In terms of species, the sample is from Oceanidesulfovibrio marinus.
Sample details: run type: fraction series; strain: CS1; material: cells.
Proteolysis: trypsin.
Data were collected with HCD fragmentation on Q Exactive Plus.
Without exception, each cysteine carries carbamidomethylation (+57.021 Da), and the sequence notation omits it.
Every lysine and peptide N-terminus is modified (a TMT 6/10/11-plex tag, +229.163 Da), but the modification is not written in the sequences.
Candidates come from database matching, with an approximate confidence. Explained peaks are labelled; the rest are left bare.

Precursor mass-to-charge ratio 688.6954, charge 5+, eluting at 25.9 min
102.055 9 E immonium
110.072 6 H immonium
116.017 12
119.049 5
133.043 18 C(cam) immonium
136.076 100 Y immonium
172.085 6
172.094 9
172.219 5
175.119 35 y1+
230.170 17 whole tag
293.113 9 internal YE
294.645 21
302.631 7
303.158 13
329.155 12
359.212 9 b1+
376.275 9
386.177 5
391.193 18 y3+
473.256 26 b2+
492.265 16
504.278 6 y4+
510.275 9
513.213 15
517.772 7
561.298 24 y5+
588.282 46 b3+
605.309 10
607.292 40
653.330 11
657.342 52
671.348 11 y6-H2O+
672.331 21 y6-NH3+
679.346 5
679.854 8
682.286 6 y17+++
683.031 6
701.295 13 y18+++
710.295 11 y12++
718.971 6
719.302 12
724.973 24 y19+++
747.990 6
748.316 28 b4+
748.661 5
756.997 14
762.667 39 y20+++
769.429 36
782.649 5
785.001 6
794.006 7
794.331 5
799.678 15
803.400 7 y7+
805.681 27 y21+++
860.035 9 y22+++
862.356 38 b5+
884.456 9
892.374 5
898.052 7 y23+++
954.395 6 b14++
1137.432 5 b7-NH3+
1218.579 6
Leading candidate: ENDCNYELAGHTCNIGTEQYNQGLSER and a calcium ion in place of two protons (+37.947 Da), position not fixed by the fragments, probability 90%
Protein match: OmpA-like domain-containing protein (DQK91_12675, A0A6P1ZG84) | Observed mass: 3438.441 Da